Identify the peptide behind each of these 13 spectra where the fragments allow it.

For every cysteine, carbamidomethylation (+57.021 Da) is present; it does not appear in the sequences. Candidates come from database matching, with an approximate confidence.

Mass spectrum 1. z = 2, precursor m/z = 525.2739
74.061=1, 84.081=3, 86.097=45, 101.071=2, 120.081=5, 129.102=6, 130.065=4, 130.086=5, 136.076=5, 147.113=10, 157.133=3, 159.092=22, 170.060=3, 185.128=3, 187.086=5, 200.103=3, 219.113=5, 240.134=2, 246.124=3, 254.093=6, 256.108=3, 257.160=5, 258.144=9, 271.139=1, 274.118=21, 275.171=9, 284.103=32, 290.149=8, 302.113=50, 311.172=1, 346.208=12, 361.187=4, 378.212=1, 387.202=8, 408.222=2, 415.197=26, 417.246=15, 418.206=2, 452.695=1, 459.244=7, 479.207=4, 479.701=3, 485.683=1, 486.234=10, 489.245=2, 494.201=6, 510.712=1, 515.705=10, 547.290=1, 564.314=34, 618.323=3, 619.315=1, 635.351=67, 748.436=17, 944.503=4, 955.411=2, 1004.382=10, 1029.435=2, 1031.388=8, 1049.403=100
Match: unknown

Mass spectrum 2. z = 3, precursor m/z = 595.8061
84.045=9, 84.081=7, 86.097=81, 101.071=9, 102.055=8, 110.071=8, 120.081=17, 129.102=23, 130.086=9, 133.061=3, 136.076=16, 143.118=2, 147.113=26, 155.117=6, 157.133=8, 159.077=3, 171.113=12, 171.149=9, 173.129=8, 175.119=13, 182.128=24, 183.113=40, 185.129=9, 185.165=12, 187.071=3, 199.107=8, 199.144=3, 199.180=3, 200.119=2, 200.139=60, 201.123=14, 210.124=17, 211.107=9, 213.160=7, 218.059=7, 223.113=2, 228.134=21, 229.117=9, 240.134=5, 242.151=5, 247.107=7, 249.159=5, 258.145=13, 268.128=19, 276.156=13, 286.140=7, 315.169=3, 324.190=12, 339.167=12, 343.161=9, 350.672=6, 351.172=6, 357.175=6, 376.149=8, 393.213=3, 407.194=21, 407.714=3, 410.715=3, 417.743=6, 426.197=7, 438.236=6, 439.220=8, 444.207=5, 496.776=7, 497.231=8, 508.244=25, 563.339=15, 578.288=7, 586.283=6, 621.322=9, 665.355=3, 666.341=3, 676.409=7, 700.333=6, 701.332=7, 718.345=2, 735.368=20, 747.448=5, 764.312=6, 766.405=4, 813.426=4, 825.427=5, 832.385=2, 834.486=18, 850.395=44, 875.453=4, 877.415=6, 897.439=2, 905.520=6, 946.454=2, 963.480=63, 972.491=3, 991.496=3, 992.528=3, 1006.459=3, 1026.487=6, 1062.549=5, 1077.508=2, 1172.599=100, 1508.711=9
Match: unidentified

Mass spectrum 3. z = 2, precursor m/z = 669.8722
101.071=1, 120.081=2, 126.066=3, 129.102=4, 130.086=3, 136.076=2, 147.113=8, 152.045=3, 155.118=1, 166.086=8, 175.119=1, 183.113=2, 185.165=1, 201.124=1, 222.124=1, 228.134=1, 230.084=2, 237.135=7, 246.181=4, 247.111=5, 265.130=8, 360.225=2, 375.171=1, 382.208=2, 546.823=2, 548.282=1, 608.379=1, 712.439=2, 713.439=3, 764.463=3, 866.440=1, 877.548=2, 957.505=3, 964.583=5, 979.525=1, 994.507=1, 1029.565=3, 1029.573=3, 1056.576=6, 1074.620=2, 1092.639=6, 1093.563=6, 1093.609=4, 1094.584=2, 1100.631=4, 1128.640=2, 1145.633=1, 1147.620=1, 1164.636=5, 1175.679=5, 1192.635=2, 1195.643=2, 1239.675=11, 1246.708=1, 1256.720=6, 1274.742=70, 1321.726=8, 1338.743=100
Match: unidentified

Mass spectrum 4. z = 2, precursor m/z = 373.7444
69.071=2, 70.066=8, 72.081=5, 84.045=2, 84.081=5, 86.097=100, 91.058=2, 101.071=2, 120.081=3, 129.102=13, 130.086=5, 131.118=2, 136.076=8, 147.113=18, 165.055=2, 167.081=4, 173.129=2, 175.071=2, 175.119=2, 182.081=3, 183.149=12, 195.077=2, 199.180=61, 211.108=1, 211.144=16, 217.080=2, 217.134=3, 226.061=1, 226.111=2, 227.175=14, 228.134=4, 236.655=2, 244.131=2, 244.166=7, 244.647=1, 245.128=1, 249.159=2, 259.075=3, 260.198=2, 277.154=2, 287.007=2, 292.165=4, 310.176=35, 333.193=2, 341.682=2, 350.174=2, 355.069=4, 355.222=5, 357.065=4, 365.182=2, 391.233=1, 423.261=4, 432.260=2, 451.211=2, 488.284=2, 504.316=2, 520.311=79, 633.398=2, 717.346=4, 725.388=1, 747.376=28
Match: no peptide assigned

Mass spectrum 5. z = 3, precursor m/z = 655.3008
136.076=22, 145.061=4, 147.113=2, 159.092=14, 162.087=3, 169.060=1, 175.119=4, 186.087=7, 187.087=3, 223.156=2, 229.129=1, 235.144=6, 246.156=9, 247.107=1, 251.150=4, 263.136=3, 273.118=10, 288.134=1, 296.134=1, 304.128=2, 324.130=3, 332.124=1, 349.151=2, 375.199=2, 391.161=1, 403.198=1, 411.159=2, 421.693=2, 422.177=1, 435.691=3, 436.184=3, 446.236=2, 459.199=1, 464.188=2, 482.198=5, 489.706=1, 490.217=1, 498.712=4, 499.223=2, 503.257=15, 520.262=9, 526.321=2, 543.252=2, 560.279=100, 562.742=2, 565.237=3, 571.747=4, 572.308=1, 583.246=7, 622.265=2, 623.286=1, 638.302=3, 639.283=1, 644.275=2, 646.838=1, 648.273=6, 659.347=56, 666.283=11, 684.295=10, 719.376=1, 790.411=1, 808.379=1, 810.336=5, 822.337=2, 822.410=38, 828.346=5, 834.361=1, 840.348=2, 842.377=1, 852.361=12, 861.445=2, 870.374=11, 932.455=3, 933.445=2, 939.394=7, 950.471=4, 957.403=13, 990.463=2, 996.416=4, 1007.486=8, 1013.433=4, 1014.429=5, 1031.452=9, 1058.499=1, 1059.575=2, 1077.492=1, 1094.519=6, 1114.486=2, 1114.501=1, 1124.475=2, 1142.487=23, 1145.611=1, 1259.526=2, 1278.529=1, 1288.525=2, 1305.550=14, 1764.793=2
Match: not identified

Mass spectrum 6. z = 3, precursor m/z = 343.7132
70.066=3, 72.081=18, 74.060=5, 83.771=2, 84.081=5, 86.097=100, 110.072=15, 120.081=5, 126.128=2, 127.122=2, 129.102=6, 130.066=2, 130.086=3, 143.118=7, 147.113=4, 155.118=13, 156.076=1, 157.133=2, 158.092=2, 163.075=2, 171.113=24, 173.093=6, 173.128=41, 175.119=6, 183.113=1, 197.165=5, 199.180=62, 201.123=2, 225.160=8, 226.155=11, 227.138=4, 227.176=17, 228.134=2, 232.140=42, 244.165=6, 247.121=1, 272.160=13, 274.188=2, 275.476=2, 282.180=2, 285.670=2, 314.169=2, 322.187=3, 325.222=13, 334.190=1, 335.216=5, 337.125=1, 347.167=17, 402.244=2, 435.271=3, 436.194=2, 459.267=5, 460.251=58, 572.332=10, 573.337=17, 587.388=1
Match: no confident match

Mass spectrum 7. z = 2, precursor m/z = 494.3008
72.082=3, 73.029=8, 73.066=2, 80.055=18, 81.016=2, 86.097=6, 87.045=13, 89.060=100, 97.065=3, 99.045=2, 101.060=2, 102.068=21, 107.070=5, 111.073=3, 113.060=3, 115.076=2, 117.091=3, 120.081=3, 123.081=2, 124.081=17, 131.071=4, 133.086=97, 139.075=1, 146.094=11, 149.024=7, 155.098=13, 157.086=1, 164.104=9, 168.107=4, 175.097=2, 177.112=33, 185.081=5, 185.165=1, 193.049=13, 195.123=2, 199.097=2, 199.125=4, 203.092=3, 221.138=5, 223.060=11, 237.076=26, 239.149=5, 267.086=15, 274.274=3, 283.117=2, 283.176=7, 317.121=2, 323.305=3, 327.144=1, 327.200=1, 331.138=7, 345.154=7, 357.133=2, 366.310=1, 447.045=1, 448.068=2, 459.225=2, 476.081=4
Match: no peptide assigned

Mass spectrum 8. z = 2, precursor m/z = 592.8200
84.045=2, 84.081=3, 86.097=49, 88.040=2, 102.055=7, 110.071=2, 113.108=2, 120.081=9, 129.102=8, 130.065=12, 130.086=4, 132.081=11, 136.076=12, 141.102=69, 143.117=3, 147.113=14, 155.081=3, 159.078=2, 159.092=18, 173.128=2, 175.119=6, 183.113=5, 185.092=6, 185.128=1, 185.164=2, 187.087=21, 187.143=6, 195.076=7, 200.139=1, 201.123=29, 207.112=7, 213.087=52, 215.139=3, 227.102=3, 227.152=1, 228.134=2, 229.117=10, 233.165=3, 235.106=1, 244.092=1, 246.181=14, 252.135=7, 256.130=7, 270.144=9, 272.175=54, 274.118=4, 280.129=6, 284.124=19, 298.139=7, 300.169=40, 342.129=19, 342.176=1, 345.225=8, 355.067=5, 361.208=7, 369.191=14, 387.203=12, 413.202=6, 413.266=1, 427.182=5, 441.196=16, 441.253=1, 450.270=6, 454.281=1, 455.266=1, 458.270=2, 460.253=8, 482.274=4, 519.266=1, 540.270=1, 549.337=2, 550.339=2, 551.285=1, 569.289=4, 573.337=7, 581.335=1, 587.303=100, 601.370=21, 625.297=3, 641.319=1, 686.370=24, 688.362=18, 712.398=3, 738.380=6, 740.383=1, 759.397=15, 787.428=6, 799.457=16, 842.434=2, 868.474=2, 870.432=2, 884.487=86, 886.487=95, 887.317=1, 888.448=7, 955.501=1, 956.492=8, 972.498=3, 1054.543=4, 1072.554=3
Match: not identified

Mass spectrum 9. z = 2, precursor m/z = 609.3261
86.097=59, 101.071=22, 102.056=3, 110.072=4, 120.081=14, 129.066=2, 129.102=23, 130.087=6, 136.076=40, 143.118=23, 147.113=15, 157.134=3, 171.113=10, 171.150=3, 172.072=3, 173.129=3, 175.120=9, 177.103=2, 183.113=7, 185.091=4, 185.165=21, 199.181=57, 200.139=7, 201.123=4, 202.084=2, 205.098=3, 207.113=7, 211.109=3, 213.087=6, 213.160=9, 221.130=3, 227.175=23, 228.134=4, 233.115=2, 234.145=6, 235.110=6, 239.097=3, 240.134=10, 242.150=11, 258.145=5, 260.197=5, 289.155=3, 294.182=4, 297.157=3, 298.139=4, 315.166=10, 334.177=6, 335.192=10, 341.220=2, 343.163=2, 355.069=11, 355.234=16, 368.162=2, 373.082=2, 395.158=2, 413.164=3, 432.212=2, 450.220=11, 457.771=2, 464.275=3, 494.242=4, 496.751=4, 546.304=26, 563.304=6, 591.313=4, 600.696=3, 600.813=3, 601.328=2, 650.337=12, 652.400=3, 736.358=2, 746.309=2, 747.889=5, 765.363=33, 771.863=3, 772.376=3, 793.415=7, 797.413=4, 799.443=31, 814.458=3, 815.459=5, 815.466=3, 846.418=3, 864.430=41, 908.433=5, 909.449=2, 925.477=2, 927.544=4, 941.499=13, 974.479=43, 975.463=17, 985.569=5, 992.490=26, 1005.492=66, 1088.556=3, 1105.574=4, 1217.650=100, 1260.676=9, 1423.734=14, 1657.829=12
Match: VLPDGSLM(+15.99)EIK [leaning]
Peak assignments: 86.097 is imm L/I | 102.056 is imm E | 129.102 is y1-H2O | 130.087 is y1-NH3 | 147.113 is y1 | 185.165 is a2 | 213.160 is b2 | 260.197 is y2 | 494.242 is y9-H2O 2+ | 600.813 is precursor-NH3 2+ | 793.415 is y7 | 908.433 is y8 | 941.499 is y9-CH4SO | 1005.492 is y9 | 1217.650 is precursor

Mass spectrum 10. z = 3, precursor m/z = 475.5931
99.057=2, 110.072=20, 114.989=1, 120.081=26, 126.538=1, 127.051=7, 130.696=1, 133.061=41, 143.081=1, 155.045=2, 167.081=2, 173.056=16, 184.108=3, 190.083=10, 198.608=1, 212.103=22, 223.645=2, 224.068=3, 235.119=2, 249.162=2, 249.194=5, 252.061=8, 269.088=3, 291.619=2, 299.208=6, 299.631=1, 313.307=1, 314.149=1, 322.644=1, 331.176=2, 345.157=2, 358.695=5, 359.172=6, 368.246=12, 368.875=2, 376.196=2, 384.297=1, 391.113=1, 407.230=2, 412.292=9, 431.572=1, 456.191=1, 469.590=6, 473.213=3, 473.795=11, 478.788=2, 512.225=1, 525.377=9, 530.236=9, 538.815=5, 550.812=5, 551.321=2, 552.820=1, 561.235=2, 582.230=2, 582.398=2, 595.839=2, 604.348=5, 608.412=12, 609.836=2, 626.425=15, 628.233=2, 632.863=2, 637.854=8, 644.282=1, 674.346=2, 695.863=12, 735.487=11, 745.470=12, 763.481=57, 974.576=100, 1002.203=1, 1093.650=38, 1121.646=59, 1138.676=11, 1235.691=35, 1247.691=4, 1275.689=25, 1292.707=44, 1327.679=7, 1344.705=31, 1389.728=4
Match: none found

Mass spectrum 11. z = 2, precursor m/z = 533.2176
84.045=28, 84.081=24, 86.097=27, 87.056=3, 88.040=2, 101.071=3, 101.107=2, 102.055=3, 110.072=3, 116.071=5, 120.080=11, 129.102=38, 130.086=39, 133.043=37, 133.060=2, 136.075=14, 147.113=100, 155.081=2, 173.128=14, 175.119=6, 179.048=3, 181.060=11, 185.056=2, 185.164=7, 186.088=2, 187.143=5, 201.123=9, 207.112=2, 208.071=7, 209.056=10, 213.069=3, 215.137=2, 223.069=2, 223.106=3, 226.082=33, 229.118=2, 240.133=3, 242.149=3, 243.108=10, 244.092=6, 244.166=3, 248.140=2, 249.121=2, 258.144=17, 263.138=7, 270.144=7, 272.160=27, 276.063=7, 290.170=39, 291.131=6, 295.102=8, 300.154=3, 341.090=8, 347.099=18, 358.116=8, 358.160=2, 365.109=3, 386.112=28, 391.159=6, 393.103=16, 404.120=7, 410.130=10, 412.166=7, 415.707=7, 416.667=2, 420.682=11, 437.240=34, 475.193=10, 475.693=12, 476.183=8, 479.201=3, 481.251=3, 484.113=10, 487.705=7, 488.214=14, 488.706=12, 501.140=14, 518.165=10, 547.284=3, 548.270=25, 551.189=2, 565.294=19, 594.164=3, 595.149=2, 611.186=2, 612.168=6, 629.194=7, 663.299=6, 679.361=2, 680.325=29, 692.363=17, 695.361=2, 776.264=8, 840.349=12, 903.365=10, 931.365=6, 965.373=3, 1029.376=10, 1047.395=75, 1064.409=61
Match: not identified

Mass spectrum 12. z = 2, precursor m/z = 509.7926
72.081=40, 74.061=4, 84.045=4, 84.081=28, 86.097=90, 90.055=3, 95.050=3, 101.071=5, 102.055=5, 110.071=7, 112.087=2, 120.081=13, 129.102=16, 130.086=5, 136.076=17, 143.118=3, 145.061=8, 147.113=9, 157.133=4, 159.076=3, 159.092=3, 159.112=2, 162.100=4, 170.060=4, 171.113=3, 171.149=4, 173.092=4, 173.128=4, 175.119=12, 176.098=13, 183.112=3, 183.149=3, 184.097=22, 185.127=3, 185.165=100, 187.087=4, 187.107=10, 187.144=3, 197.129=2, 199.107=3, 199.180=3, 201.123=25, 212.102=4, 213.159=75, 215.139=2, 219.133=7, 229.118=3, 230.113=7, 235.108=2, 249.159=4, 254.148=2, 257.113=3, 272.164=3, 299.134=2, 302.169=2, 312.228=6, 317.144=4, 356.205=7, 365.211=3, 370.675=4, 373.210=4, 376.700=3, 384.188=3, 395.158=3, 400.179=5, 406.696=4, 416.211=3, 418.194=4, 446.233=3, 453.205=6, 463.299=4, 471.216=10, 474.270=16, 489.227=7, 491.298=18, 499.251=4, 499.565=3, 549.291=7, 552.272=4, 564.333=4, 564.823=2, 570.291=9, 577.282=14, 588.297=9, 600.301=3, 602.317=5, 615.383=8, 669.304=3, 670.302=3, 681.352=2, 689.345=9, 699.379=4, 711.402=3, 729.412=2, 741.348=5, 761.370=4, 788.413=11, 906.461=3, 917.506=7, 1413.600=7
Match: no confident match

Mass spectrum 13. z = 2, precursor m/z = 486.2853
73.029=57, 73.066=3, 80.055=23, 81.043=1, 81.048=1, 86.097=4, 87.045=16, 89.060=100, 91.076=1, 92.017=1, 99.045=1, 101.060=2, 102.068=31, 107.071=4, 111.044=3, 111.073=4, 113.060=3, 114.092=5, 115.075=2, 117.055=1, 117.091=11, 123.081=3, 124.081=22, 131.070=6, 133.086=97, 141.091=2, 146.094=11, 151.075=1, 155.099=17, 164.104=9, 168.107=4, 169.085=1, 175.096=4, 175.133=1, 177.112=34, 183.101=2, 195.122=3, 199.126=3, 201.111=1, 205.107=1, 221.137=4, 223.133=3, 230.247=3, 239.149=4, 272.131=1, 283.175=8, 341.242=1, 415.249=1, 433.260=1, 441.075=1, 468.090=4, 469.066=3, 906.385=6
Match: unidentified

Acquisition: Taxonomy: Arabidopsis thaliana. Proximity labeling (TurboID) was used to identify proteins near the glutaredoxin-like protein ROXY9/CEPD in Arabidopsis roots, to understand how CEPDs activate nitrogen starvation response genes through TGA1/TGA4 transcription factors. Roots from UBQ10:HA2-TurboID-ROXY9 lines (cepd quadruple mutant background) and a UBQ10:HA2-TurboID control line, grown under full-nutrition or full-to-low nitrogen transfer regimes, were biotin-labeled in 4 independent experiments. Enzyme used for proteolysis: trypsin. Instrument for these spectra: Q Exactive HF. Processing: isotope clusters collapsed and converted to charge 1; other peaks left as measured.